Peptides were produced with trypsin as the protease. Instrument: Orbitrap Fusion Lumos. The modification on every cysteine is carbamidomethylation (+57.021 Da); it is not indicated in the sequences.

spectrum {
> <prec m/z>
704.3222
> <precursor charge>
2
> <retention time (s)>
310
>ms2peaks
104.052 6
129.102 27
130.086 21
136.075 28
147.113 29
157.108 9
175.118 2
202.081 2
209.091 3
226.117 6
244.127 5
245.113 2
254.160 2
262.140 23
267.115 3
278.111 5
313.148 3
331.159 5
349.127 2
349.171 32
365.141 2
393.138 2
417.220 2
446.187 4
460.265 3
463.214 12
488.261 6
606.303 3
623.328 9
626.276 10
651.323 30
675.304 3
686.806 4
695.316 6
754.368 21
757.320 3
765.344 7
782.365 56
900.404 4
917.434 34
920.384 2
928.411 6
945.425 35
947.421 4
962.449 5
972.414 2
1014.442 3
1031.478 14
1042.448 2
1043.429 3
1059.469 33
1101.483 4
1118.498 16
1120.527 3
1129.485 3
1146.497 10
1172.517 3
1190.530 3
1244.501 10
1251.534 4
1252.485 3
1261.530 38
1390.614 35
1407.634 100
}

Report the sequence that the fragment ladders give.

The uncharged mass of the precursor at m/z 704.3222 (2+) is 1406.630 Da.

y ions in order from the C-terminus, measured from water plus a proton (19.018):
y1 147.113: +128.095 = K
y2 262.140: +115.027 = D
y3 349.171: +87.031 = S
y4 463.214: +114.043 = N
y5 626.276: +163.062 = Y
y6 757.320: +131.044 = M
y7 920.384: +163.064 = Y
y ion 1251.534: +331.150 = an unassigned stretch
The gap from the last y ion to the whole peptide (MH+) is 156.10, which corresponds to R

b ions: N-terminus first, starting mass one proton (1.007):
b2 254.160: +253.153 = tentatively P + R, order unknown
b3 417.220: +163.060 = Y
b4 488.261: +71.041 = A
b5 651.323: +163.062 = Y
b6 782.365: +131.042 = M
b7 945.425: +163.060 = Y
b8 1059.469: +114.044 = N
b9 1146.497: +87.028 = S
b10 1261.530: +115.033 = D
From the final b ion to the full peptide (MH+, water subtracted): 128.10 = K

Between the cleavages of b 254.160 and y 1251.534, by the precursor mass: 97.05 = P

RPYAYMYNSDK, calculated mass 1406.629 Da, is the peptide that was matched.

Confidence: very strong
Ions assigned:
104.052  M immonium
129.102  y1-H2O
130.086  y1-NH3
136.075  Y immonium
147.113  y1
202.081  int. NS
244.127  y2-H2O
245.113  y2-NH3
254.160  b2
262.140  y2
278.111  int. YN
331.159  y3-H2O
349.171  y3
417.220  b3
446.187  y4-NH3
460.265  a4
463.214  y4
488.261  b4
623.328  a5
626.276  y5
651.323  b5
695.316  prec-H2O^2
754.368  a6
757.320  y6
765.344  b6-NH3
782.365  b6
917.434  a7
920.384  y7
945.425  b7
1031.478  a8
1042.448  b8-NH3
1059.469  b8
1129.485  b9-NH3
1146.497  b9
1244.501  b10-NH3
1251.534  y10
1261.530  b10
1407.634  prec